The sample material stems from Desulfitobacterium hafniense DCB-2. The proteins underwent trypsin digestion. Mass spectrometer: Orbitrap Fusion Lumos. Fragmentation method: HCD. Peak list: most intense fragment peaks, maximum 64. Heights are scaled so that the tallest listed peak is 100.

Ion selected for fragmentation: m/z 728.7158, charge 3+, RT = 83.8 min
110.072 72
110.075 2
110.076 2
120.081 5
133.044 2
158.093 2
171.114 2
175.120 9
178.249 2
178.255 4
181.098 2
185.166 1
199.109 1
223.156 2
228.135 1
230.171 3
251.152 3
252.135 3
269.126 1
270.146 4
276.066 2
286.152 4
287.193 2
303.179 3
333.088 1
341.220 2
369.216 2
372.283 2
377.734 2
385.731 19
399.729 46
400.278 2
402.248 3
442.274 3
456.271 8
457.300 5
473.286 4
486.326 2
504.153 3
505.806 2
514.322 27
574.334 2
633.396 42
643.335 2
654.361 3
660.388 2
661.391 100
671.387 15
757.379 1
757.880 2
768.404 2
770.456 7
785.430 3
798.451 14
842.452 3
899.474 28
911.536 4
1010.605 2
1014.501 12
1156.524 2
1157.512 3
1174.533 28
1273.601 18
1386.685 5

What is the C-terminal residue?
Arginine, written R.

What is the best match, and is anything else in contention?
(tmt)-GLGGFHLVC(cam)DGGNPTAVQR (99%)

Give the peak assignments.
110.072 is Imm-H | 120.081 is Imm-F | 133.044 is Imm-C(cam) | 158.093 is y1-NH3 | 171.114 is LG internal | 175.120 is y1 | 181.098 is PT-H2O internal | 199.109 is PT internal | 223.156 is HL-CO internal | 228.135 is VQ internal | 230.171 is whole tag | 251.152 is HL internal | 252.135 is PTA-H2O internal | 269.126 is GNP internal | 270.146 is PTA internal | 276.066 is C(cam)D internal | 286.152 is y2-NH3 | 287.193 is b1 | 303.179 is y2 | 333.088 is C(cam)DG internal | 369.216 is PTAV internal | 372.283 is a2 | 399.729 is b6++ | 400.278 is b2 | 402.248 is y3 | 456.271 is b7++ | 457.300 is b3 | 473.286 is y4 | 486.326 is a4 | 505.806 is b8++ | 514.322 is b4 | 574.334 is y5 | 633.396 is a5 | 643.335 is b10++ | 654.361 is y6-NH3 | 661.391 is b5 | 671.387 is y6 | 757.379 is b13++ | 757.880 is b13++ isotope | 768.404 is y7-NH3 | 770.456 is a6 | 785.430 is y7 | 798.451 is b6 | 842.452 is y8 | 899.474 is y9 | 911.536 is b7 | 1010.605 is b8 | 1014.501 is y10 | 1156.524 is y11-H2O | 1157.512 is y11-NH3 | 1174.533 is y11 | 1273.601 is y12 | 1386.685 is y13

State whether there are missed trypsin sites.
None were missed.

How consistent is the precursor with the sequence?
Since the calculated m/z is 728.7109, the error works out to +6.7 ppm.

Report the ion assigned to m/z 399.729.
Ion b6++ is the peak at m/z 399.729: the first 6 residues (GLGGFH), charge 2+.

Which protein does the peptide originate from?
Carbamoyltransferase (Dhaf_3636, B8FQW6), residues 213 to 231.